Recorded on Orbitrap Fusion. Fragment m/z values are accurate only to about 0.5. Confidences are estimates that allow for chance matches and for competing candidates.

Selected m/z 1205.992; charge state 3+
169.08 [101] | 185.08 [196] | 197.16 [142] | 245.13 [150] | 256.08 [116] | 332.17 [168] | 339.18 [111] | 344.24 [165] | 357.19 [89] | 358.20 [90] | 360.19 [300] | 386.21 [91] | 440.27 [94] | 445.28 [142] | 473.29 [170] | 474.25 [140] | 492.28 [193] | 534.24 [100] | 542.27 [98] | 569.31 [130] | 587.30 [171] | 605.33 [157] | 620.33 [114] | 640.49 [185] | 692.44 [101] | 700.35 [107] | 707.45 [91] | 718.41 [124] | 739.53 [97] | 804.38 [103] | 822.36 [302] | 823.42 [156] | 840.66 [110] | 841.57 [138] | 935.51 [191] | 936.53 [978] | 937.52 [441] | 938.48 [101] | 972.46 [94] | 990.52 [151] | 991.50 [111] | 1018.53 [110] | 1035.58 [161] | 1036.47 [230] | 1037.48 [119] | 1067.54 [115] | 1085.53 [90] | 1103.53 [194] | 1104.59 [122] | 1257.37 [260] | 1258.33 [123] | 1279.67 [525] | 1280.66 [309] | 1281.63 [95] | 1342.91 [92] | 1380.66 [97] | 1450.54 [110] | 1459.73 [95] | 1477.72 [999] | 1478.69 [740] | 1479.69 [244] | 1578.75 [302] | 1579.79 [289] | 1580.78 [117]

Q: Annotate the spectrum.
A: [(492.28, "y4"), (692.44, "y6 +TV"), (936.53, "y8 +PF"), (1035.58, "y9 +V"), (1279.67, "y11 +PF"), (640.49, "y11(2+)"), (1380.66, "y12 +T"), (1477.72, "y13 +P"), (739.53, "y13(2+)"), (1578.75, "y14 +T"), (1257.37, "y22(2+)"), (185.08, "b2 +LA"), (256.08, "b3 +A"), (357.19, "b4 +T"), (605.33, "b6 +TF"), (718.41, "b7 +I"), (990.52, "b10 +SQG"), (1103.53, "b11 +I"), (822.36, "y7-17"), (1018.53, "y9-17"), (1459.73, "y13-18"), (339.18, "b4-18"), (440.27, "b5-18"), (587.30, "b6-18"), (700.35, "b7-18"), (972.46, "b10-18"), (1085.53, "b11-18"), (823.42, "y7-17+i"), (937.52, "y8+i"), (991.50, "b10+i"), (1104.59, "b11+i"), (1280.66, "y11+i"), (1478.69, "y13+i")]

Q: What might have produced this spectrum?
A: LAATTFISQGIPVYLFSDITPTPFVPFTVSHLK(+8)
Est. probability: 99%

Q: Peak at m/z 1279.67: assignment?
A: m/z 1279.67: y11, the last 11 residues (PFVPFTVSHLK), charge 1+.